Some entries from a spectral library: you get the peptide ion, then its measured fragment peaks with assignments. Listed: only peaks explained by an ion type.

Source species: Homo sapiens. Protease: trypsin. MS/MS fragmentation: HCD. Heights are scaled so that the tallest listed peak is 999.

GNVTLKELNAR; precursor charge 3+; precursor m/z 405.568
144.077 | 15 = a2
155.045 | 152 = b2-NH3
172.072 | 612 = b2
173.129 | 20 = int VT-CO
175.119 | 59 = y1
183.114 | 15 = int VT-H2O
186.124 | 56 = int NV-CO
187.145 | 124 = int TL-CO
201.124 | 64 = int VT
214.119 | 10 = int NV
215.139 | 48 = int TL
242.187 | 63 = int LK
243.146 | 52 = a3
246.157 | 66 = y2
254.114 | 21 = b3-NH3
271.140 | 80 = b3
343.173 | 14 = y3-NH3
348.546 | 14 = y9+++
355.162 | 110 = b4-NH3
357.203 | 57 = y6-NH3++
360.200 | 224 = y3
365.715 | 347 = y6++
371.228 | 23 = int LKE
372.190 | 11 = b4
399.895 | 43 = precursor-NH3+++
413.253 | 51 = y7-H2O++
422.257 | 534 = y7++
463.777 | 74 = y8-H2O++
472.781 | 999 = y8++
513.310 | 80 = y9-H2O++
522.315 | 548 = y9++
602.327 | 362 = y5
725.387 | 65 = b7-NH3
730.421 | 153 = y6
843.506 | 21 = y7
Confidence: confident

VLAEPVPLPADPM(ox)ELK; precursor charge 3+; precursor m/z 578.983
102.055 | 152 = imm(E)
129.102 | 217 = y1-H2O
130.086 | 105 = y1-NH3
141.102 | 226 = int PA-CO
147.113 | 156 = y1
157.134 | 31 = int LA-CO
169.097 | 182 = int PA
169.134 | 326 = int PV-CO
183.149 | 442 = int PL-CO
185.128 | 42 = int LA
185.165 | 484 = a2
197.128 | 293 = int PV
201.086 | 128 = int AE
209.091 | 25 = int EP-H2O
211.144 | 257 = int PL
213.160 | 358 = b2
227.103 | 63 = int EP
245.095 | 38 = int PM(ox)
260.197 | 159 = y2
284.125 | 285 = int PAD
284.196 | 150 = b3
294.182 | 40 = int PVP
298.139 | 263 = int AEP
310.212 | 150 = int VPL
314.170 | 52 = int LAE
374.138 | 61 = int PM(ox)E
385.243 | 52 = a4
389.239 | 37 = y3
397.206 | 100 = int AEPV
407.268 | 81 = int PVPL
411.220 | 35 = int LAEP
413.238 | 344 = b4
423.223 | 119 = int EPVP
426.726 | 224 = y8-CH4SO++
458.725 | 927 = y8++
487.222 | 99 = int PM(ox)EL
510.291 | 236 = b5
563.791 | 59 = y10++
569.329 | 430 = y5-CH4SO
581.364 | 57 = a6
609.361 | 895 = b6
633.326 | 792 = y5
657.255 | 127 = int PADPM(ox)E
684.355 | 49 = y6-CH4SO
748.350 | 187 = y6
755.390 | 53 = y7-CH4SO
819.386 | 156 = y7
852.446 | 499 = y8-CH4SO
898.423 | 35 = y8-H2O
916.444 | 999 = y8
1126.568 | 154 = y10
Confidence: confident

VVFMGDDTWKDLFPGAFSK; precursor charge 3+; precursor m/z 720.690
155.082 | 92 = int PG
159.092 | 204 = imm(W)
171.150 | 914 = a2
199.144 | 316 = b2
201.124 | 102 = int DL-CO
216.134 | 47 = y2-H2O
226.119 | 104 = int PGA
229.118 | 126 = int DL
234.145 | 229 = y2
235.107 | 65 = int FS
346.213 | 74 = b3
381.212 | 86 = y3
606.325 | 999 = y6
753.394 | 270 = y7
756.380 | 76 = y13++
842.414 | 116 = y15++
866.477 | 93 = y8
907.932 | 90 = y16++
1109.602 | 280 = y10
Confidence: confident